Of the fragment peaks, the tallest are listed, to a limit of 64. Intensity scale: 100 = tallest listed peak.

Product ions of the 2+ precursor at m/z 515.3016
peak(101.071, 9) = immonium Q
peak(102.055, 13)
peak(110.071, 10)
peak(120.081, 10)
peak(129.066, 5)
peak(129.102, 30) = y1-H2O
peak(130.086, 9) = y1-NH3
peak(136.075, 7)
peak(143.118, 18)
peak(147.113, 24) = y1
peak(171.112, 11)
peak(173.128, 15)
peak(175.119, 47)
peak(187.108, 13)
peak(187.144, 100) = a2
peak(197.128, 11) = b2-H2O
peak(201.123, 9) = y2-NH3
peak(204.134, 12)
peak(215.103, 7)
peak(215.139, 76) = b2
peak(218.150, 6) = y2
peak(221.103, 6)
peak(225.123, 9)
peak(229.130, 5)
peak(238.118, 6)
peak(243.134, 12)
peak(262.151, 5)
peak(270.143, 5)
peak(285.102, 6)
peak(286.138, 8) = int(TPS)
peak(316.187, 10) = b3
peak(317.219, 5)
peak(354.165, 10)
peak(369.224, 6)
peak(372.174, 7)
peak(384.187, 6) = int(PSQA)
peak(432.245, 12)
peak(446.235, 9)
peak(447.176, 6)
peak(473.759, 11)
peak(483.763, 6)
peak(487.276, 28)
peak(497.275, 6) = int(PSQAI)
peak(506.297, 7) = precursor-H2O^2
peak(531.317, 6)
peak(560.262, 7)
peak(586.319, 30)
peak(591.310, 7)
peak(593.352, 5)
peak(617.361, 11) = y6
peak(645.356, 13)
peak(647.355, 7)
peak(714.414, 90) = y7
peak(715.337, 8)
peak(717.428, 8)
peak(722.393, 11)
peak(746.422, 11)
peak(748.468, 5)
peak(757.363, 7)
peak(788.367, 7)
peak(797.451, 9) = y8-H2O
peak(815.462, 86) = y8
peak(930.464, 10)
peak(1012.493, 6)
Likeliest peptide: TITPSQAIAK [99%]
PTMs: none; Chemical formula: C45H80N12O15; Monoisotopic mass: 1028.5866 Da; Matched intensity: 52%; Bond coverage: 5 of 9; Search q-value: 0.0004; Precursor neutral mass: 1028.589 Da; Residues whose order the peaks leave open: T1-I2, S5-I8

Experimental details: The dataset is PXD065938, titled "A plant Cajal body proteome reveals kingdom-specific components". Sample: Nicotiana benthamiana. Sample conditions: material: leaf nuclear fractions and isolated Cajal bodies; extract: fluorescence-activated sorted nuclei and particles, crosslink reversed; method: label-free, Orbitrap Exploris 480, top20 HCD; pooled peak list. The peptides result from digestion with trypsin. The peak lists were processed by MaxQuant, which moves fragments of known charge to their 1+ m/z.